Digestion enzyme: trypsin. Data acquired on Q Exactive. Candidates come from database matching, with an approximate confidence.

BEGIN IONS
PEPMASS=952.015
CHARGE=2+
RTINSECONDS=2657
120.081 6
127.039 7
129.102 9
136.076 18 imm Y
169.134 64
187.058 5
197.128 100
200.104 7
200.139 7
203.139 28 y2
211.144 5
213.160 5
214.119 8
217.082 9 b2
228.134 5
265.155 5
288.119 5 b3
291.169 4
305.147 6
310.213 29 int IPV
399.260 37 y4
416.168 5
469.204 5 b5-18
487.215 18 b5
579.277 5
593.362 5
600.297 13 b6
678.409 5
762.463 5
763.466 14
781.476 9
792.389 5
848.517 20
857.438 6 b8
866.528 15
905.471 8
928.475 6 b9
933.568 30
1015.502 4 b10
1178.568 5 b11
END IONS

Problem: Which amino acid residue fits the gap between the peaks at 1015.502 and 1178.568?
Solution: Taking the difference yields 163.066, in agreement with tyrosine (Y), residue mass 163.063.

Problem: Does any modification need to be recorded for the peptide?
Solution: None to report.

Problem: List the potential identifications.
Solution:
- TDAQAIKEASYVNIPVIA (0.99)

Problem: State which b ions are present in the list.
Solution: b2, b3, b5, b6, b8, b9, b10 and b11.

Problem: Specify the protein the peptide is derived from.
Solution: Small ribosomal subunit protein uS2 (rps0, Q4WYK1, Aspergillus fumigatus), residues 131 to 148 (not unique: other genes encoding it, 3).

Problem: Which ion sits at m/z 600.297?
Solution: For m/z 600.297, the assignment is b6: the first 6 residues (TDAQAI), charge 1+.

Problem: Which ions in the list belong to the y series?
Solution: y2 and y4.